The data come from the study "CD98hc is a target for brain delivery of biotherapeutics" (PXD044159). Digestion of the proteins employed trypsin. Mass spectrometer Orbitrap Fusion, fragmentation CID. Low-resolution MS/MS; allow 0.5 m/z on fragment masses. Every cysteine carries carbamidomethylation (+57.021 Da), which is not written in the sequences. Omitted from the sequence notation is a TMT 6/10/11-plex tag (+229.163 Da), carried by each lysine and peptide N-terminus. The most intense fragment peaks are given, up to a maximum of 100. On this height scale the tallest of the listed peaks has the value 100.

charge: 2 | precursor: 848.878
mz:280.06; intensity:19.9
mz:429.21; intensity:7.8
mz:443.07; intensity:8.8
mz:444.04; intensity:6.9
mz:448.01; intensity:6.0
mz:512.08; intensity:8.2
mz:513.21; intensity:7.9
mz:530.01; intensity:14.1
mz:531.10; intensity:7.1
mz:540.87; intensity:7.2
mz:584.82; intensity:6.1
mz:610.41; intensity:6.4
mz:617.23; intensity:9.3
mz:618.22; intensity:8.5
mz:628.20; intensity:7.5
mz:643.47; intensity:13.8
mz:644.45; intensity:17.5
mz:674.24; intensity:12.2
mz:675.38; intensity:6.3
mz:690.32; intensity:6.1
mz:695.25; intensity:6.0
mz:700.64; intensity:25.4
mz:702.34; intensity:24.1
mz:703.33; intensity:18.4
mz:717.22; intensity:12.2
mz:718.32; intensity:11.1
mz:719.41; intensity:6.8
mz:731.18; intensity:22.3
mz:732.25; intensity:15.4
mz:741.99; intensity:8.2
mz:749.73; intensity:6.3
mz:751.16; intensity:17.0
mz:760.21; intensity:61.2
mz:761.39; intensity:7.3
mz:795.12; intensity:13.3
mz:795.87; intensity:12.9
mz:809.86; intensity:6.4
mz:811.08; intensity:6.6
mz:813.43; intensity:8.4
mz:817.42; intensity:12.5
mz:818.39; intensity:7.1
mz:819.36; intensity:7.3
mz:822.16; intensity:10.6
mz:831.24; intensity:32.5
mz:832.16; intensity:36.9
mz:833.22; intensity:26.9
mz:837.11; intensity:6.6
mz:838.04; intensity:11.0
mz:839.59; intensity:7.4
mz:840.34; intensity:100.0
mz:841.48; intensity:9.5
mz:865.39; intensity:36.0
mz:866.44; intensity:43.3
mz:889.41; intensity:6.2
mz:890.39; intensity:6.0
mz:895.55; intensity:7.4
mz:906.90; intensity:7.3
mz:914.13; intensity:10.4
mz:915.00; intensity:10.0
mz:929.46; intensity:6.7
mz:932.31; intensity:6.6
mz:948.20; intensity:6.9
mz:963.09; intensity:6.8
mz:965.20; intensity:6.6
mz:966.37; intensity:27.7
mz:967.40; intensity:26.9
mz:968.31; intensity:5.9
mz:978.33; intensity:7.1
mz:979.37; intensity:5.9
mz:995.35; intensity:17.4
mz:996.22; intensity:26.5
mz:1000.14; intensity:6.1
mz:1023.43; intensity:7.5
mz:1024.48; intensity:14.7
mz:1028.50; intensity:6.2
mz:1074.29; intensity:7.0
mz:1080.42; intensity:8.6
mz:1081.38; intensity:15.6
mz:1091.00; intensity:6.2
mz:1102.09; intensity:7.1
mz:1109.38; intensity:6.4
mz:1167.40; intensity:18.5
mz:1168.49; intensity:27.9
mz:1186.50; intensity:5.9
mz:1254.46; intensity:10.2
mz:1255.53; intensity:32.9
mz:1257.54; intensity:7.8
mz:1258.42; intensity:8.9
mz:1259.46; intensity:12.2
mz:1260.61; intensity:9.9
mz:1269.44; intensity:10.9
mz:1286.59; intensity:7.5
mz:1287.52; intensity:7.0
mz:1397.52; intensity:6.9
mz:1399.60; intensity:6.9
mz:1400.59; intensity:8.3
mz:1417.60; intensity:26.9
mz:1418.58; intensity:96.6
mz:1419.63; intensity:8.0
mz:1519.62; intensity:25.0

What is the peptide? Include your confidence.
AQCIYTGGSSYTC - confident, 99%

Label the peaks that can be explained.
280.06 (y(2)); 443.07 (y(3)); 530.01 (y(4)); 617.23 (y(5)); 674.24 (y(6)); 731.18 (y(7)); 832.16 (y(8)); 995.35 (y(9)); 429.21 (b(2)); 702.34 (b(4)); 865.39 (b(5)); 966.37 (b(6)); 1023.43 (b(7)); 1080.42 (b(8)); 1167.40 (b(9)); 1254.46 (b(10)); 1417.60 (b(11)); 512.08 (y(4)-H2O); 1399.60 (b(11)-H2O); 1400.59 (b(11)-NH3); 675.38 (y(6) iso1)

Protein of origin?
Nidogen-1 (NID1, P14543), residues 775 to 787.

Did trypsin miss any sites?
Zero missed sites.